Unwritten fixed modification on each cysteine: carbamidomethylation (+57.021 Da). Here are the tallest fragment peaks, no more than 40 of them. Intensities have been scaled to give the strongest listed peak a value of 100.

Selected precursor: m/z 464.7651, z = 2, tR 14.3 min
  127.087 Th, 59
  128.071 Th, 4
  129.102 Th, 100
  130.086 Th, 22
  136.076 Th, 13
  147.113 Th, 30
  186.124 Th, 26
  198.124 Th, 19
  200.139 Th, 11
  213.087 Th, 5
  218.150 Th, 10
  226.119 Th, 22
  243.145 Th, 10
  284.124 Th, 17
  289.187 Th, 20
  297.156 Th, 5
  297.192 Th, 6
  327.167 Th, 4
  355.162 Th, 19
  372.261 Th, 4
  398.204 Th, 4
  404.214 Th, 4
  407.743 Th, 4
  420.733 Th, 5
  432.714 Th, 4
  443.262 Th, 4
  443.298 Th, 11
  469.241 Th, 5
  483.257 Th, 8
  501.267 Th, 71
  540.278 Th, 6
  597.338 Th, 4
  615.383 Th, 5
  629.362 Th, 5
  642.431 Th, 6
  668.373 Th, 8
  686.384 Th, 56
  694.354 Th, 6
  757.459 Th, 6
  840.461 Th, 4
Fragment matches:
* 129.10 = y1-H2O
* 130.09 = y1-NH3
* 147.11 = y1
* 186.12 = internal KG
* 200.14 = y2-H2O
* 213.09 = internal PD
* 218.15 = y2
* 226.12 = b2-NH3
* 243.15 = b2
* 284.12 = internal PDA
* 289.19 = y3
* 355.16 = internal PDAA
* 398.20 = internal GKPD
* 404.21 = y4
* 407.74 = y8++
* 483.26 = y5-H2O
* 501.27 = y5
* 629.36 = y6
* 668.37 = y7-H2O
* 686.38 = y7
* 694.35 = b7-NH3
Best match: (carb)-AKGKPDAAK (99%)
Modified residues: carbamylation on the N-terminus; Calculated monoisotopic mass: 927.5138 Da; Share of listed intensity explained: 73%; Bonds covered: 8 of 8

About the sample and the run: Material from Homo sapiens was analysed. Sample details: clinical group: histologically normal; time: adult; material: CD4+ T cells; extract: SDS-PAGE gel protein fractionation; method: gel fractionation, LTQ Orbitrap Velos; fraction: 15. The digestion used trypsin. The peptide ions were fragmented by HCD.